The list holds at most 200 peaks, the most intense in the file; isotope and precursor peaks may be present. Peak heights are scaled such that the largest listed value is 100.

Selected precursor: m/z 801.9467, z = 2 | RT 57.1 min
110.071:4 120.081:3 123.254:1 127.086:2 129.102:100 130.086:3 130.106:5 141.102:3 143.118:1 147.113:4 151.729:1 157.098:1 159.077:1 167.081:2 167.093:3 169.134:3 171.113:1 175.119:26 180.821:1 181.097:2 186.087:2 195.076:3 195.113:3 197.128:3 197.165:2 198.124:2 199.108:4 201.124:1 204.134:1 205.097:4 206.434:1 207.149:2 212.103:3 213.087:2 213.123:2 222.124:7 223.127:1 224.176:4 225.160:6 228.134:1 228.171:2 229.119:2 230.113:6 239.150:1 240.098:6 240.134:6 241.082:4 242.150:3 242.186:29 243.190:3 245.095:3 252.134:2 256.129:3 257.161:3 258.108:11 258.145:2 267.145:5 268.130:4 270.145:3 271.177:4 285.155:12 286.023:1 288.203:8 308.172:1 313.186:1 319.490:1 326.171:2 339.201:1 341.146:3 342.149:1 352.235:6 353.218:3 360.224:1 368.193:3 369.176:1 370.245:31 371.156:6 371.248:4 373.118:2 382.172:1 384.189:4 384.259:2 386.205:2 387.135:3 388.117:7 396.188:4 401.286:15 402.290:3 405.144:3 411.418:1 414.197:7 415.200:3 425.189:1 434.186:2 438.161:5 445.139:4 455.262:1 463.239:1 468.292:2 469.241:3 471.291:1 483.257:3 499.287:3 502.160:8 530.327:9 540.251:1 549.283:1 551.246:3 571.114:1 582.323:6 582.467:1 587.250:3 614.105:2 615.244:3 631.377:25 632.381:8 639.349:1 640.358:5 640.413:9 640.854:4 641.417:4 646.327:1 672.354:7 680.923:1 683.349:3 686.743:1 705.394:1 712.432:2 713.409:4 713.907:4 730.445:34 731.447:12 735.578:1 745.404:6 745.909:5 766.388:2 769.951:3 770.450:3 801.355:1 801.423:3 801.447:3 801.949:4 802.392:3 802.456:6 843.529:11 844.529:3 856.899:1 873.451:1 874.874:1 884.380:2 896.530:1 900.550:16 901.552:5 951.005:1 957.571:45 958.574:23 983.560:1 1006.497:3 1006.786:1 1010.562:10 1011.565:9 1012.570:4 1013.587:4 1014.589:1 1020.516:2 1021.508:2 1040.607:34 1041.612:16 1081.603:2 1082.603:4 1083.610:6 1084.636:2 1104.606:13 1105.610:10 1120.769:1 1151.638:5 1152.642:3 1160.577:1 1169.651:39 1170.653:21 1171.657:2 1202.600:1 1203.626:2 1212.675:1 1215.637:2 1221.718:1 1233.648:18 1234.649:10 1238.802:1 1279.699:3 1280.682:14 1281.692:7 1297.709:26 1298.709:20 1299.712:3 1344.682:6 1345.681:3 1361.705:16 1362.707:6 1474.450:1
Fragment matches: y1 (175.12) | y2 (288.20) | y3 (401.29) | y4 (530.33) | y5 (631.38) | y6 (730.45) | y7 (843.53) | y8 (900.55) | y9 (957.57) | y10 (1104.61) | y11 (1233.65) | y12 (1361.71) | y13 2+ (745.40) | b2 (242.19) | b3 (370.25) | b4 (499.29) | b5 (646.33) | b8 (873.45) | b11 (1202.60) | y2-NH3 (271.18) | y3-NH3 (384.26) | y6-H2O (712.43) | y10-CH4SO (1040.61) | y11-CH4SO (1169.65) | y11-H2O (1215.64) | y12-CH4SO (1297.71) | y12-NH3 (1344.68) | y12-H2O 2+ (672.35) | y13-CH4SO 2+ (713.41) | b2-H2O (224.18) | b2-NH3 (225.16) | b3-H2O (352.24) | b3-NH3 (353.22) | b5-CH4SO (582.32) | b6-CH4SO (639.35) | a4 (471.29) | prec-CH4SO 2+ (769.95) | prec 2+ (801.95) | internal GI-CO (143.12) | internal GI (171.11) | internal VT (201.12) | internal GGI (228.13) | internal QE-CO (230.11) | internal QE-H2O (240.10) | internal KQ (257.16) | internal QE (258.11) | internal KQE-H2O (368.19) | internal KQE (386.21) | internal QEM(ox)-H2O (387.14) | internal QEM(ox) (405.14) | b2 13C (243.19) | b3 13C (371.25) | y3 13C (402.29) | y5 13C (632.38) | y13-CH4SO 2+ 13C (713.91) | y6 13C (731.45) | y13 2+ 13C (745.91) | prec-CH4SO 2+ 13C (770.45) | prec 2+ 13C (802.46) | y7 13C (844.53) | y8 13C (901.55) | y9 13C (958.57) | y10-CH4SO 13C (1041.61) | y10 13C (1105.61) | y11-CH4SO 13C (1170.65) | y11-CH4SO 13C2 (1171.66) | y11 13C (1234.65) | y12-CH4SO 13C (1298.71) | y12-CH4SO 13C2 (1299.71) | y12-NH3 13C (1345.68) | y12 13C (1362.71)
Proposed peptide: LKQEM(ox)GGIVTELIR
ID confidence: confident, 99%
Modified residues: oxidation on M5
Chemical formula: C69H123N19O22S
Theoretical neutral mass: 1601.8811 Da
Precursor error: -1.4 ppm
Explained intensity: 59%
Backbone bonds with an ion: 13 of 13
From protein: CD82 antigen (CD82, P27701)
Residues: 113-126
Organism: Homo sapiens
Measured neutral mass: 1601.879 Da

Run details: The sample was sourced from Homo sapiens. Sample details: clinical group: histologically normal; time: adult; material: frontal cortex; extract: SDS-PAGE gel protein fractionation; method: gel fractionation, LTQ Orbitrap Elite; fraction: 18. The proteins underwent trypsin digestion. Precursor fragmentation: HCD.